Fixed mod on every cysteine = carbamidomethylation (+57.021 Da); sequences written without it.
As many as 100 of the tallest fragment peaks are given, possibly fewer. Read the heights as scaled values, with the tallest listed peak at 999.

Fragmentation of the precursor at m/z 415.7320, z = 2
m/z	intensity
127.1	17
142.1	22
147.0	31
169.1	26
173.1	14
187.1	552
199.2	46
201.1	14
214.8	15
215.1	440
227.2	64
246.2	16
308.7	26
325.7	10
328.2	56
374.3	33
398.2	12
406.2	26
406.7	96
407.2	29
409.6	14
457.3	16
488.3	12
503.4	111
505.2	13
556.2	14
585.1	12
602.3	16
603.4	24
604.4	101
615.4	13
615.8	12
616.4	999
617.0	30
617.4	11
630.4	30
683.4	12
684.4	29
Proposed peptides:
  DVLEVQK - very strong, 98%
PTMs: none; Monoisotopic mass: 829.4545 Da; Mass error: -6.1 ppm; Source protein: Uncharacterized protein (AB1Y20_011375, A0AB34IPZ0); Location: 568-574; Protein's organism: Prymnesium parvum; Measured neutral mass: 829.449 Da
Fragment ions:
147.0: y1
187.1: a2
215.1: b2
308.7: y5(2+)
328.2: b3
374.3: y3
406.7: p-H2O(2+)
457.3: b4
503.4: y4
616.4: y5
684.4: b6

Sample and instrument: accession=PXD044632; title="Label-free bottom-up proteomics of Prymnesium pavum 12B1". The sample was prepared from Prymnesium parvum. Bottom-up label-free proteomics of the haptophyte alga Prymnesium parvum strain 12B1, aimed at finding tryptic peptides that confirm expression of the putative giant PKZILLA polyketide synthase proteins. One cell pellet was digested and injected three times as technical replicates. Conditions of this sample: strain: 12B1; material: lyophilized cell pellet; extract: tryptic peptides (urea/SDS lysate). The proteins had been digested by trypsin. Mass spectrometer: Orbitrap Fusion. Fragmentation method: CID. Fragment tolerance: 0.5 m/z.